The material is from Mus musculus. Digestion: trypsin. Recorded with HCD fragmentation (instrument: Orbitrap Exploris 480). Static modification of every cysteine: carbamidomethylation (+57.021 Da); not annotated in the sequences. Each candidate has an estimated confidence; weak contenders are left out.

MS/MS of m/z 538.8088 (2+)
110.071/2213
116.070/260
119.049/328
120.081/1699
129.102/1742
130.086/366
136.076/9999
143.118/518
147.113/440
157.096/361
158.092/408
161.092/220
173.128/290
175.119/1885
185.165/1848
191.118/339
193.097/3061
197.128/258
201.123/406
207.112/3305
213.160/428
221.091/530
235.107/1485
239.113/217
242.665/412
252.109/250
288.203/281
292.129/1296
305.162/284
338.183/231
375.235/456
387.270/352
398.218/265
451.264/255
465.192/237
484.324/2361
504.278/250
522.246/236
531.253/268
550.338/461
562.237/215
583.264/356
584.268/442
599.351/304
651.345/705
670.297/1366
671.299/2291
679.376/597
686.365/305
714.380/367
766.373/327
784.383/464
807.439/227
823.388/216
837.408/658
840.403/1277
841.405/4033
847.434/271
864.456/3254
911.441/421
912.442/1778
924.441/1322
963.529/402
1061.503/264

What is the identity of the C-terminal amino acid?
Arginine, i.e. R.

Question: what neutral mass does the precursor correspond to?
From (m/z − 1.00728) × 2 we get 1075.603 Da.

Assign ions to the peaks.
y1 +R at 175.119, y2 +Y at 338.183, y3 +L at 451.264, y4 +V at 550.338, y5 +E at 679.376, y6 +Q at 807.439, y7 +G at 864.456, y8 +V at 963.529, b2 +LV at 213.160, y1-NH3 at 158.092, y7-NH3 at 847.434, a2 at 185.165, immonium Y at 136.076

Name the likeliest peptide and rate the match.
#1 LVGQEVLYR (confidence 99%)
Probable co-eluting peptide: YAGLSTCFR, 2+, precursor 537.75. Ions: b2 at 235.107, b3 at 292.129, y4 at 583.264, y5 at 670.297, y7 at 840.403, y8 at 911.441